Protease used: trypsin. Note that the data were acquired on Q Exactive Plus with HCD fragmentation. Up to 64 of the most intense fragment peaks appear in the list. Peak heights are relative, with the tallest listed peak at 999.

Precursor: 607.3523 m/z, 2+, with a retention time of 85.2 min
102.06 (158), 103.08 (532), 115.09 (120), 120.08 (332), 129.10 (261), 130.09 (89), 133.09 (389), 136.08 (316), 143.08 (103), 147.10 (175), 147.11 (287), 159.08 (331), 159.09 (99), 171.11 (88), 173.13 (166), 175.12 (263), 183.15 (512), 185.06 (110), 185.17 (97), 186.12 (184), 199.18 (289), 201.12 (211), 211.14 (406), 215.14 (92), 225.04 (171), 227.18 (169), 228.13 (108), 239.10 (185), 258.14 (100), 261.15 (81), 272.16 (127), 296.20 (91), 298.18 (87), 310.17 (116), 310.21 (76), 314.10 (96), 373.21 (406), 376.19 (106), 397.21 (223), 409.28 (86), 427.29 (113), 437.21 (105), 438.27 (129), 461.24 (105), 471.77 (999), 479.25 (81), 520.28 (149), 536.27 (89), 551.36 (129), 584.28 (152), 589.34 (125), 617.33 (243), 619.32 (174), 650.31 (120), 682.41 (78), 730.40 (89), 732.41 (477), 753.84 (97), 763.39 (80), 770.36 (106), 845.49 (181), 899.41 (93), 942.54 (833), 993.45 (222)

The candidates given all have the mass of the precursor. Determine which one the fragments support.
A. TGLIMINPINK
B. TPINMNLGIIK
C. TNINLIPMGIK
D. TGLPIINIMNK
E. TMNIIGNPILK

Answer: D
Count the b and y ions that match: 6 for A, 1 for B, 1 for C, 9 for D and 1 for E.

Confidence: 99%
Peak annotations:
ion	m/z
y1-H2O	129.10
y1-NH3	130.09
y1	147.11
b2	159.08
y2	261.15
b3	272.16
int. PIIN	438.27
y8++	471.77
int. PIINI	551.36
y5	619.32
y6	732.41
y7	845.49
y8	942.54